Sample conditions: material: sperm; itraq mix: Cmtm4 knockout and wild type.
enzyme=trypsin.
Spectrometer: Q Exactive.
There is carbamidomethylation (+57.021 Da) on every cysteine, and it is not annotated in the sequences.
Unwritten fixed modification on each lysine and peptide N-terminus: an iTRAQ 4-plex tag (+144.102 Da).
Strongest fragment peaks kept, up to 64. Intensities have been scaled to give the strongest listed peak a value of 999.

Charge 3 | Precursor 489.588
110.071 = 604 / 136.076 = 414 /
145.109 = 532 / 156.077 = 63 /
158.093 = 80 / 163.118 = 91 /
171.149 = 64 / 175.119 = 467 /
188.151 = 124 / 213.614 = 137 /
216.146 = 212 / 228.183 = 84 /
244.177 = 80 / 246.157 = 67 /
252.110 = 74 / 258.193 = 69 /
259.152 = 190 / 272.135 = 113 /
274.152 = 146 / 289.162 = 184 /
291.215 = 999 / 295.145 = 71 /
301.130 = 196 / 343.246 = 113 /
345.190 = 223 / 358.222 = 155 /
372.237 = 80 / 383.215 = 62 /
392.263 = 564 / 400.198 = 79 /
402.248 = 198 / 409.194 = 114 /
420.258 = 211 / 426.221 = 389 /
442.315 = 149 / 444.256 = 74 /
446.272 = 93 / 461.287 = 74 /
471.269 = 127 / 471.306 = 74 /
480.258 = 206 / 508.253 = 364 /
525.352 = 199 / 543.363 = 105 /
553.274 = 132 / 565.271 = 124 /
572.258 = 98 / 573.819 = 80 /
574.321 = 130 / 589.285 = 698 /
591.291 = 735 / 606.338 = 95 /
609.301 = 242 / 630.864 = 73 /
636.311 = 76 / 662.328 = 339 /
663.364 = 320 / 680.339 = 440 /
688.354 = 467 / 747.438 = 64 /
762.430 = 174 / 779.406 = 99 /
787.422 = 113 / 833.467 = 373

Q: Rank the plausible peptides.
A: EAYTAVVYHNR (very high, 99%)

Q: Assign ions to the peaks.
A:
b4-H2O: 591.291
y4: 589.285
imm. H: 110.071
whole tag: 145.109
y5: 688.354
y1: 175.119
b5: 680.339
imm. Y: 136.076
y3: 426.221
b3: 508.253
b5-H2O: 662.328
b4: 609.301
b2: 345.190
y8²⁺: 480.258
int. YH: 301.130
y2: 289.162
b1: 274.152
y3²⁺: 213.614
y9-NH3²⁺: 553.274
y3-NH3: 409.194
y6: 787.422
y2-NH3: 272.135
b6: 779.406
y4-NH3: 572.258
y1-NH3: 158.093
int. VYH: 400.198
int. HN: 252.110
y4²⁺: 295.145
a1: 246.157

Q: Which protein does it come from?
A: Dedicator of cytokinesis protein 7 (Dock7, Q8R1A4), residues 614 to 624.

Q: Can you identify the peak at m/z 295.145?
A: That peak, m/z 295.145, is y4²⁺: the last 4 residues (YHNR), charge 2+.